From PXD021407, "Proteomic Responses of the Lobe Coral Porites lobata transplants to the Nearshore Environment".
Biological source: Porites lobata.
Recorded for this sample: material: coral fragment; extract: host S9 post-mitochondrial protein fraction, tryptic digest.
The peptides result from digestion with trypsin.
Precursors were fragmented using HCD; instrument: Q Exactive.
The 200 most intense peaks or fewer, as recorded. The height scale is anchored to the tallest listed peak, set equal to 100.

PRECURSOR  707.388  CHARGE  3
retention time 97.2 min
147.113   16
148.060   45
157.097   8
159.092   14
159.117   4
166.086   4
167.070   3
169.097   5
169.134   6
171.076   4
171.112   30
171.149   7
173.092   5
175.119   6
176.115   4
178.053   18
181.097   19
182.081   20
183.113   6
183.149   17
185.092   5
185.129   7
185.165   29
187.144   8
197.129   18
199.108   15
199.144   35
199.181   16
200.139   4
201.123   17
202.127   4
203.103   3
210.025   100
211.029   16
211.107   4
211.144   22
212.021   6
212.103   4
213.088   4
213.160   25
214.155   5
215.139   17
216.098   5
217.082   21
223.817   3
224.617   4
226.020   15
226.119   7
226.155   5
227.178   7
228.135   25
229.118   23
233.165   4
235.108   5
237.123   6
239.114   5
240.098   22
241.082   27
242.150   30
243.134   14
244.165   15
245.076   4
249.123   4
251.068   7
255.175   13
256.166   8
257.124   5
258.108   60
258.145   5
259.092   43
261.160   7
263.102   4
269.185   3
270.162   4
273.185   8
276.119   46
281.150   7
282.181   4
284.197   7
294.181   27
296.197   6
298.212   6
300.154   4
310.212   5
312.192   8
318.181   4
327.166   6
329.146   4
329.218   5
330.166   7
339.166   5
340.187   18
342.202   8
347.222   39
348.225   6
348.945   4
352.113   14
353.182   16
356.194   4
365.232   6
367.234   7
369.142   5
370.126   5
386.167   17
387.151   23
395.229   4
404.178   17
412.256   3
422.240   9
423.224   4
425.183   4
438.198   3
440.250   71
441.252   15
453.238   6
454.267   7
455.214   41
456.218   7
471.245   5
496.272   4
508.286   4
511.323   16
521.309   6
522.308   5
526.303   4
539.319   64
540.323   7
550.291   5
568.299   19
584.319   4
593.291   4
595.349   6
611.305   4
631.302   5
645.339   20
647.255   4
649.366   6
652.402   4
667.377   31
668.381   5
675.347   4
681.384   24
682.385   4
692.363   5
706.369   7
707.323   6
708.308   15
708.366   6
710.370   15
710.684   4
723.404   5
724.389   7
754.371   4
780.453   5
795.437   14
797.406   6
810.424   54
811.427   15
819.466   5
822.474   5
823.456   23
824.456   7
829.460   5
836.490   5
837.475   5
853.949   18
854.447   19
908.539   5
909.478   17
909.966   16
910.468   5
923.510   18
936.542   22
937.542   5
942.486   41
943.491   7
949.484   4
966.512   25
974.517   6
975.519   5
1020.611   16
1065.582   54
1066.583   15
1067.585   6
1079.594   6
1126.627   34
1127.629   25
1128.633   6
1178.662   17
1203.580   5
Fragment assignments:
148.060 y1
276.119 y2
404.178 y3
631.302 y5
942.486 y8
157.097 b2
256.166 b3
595.349 b6
710.370 b7
823.456 b8
936.542 b9
1065.582 b10
1178.662 b11
258.108 y2-H2O
259.092 y2-NH3
386.167 y3-H2O
387.151 y3-NH3
692.363 b7-H2O
908.539 a9
294.181 int(IPT-H2O)
310.212 int(VPI)
312.192 int(IPT)
340.187 int(PIE)
342.202 int(DLL)
356.194 int(QVQ)
367.234 int(GVPI)
440.250 int(PTLQ)
455.214 int(PIED)
471.245 int(IEDL)
539.319 int(PTLQV)
568.299 int(PIEDL)
667.377 int(PTLQVQ)
681.384 int(PIEDLL)
441.252 int(PTLQ) M+1
456.218 int(PIED) M+1
540.323 int(PTLQV) M+1
668.381 int(PTLQVQ) M+1
682.385 int(PIEDLL) M+1
824.456 b8 M+1
937.542 b9 M+1
943.491 y8 M+1
1066.583 b10 M+1
1067.585 b10 M+2
Assignment: VGVPIEDLLEIPTLQVQQE
How sure: 99%
Modified residues: none; Molecular formula: C95H158N22O32; Calculated monoisotopic mass: 2119.1413 Da; Cleavages seen: 12 of 18; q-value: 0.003; Source protein: Uncharacterized protein (PLOB_00011335, A0ABN8NC29); Stretches of unproven order: V1-G2, P4-E6, P12-L14, Q15-V16